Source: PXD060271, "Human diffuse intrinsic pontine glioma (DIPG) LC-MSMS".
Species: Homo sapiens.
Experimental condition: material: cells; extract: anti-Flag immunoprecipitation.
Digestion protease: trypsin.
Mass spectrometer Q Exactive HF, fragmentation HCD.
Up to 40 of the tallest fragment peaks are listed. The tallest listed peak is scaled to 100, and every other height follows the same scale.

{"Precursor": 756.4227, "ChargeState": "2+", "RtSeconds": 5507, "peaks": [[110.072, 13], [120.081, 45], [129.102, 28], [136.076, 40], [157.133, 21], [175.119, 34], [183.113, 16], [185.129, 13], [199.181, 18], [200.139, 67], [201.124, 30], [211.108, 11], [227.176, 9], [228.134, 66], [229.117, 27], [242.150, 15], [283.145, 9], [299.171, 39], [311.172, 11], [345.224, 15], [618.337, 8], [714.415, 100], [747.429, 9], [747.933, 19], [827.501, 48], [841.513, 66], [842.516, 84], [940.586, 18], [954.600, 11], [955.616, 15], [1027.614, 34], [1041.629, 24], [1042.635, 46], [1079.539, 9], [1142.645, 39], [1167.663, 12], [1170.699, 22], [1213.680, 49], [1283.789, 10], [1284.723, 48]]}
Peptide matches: {"NLAADSLLPSLLER": 0.99}
Modified residues: none
Calculated monoisotopic mass: 1510.8355 Da
Precursor mass error: -3.1 ppm
Backbone bonds with an ion: 8 of 13
Species: Homo sapiens
Fragment ions: int LA-CO at 157.13, y1 at 175.12, int SL-H2O at 183.11, int LA at 185.13, int LL-CO at 199.18, a2 at 200.14, int SL at 201.12, b2-NH3 at 211.11, int LL at 227.18, b2 at 228.13, b3 at 299.17, y6 at 714.42, y7 at 827.50, y8 at 940.59, y9 at 1027.61, y10 at 1142.65, y11 at 1213.68, y12 at 1284.72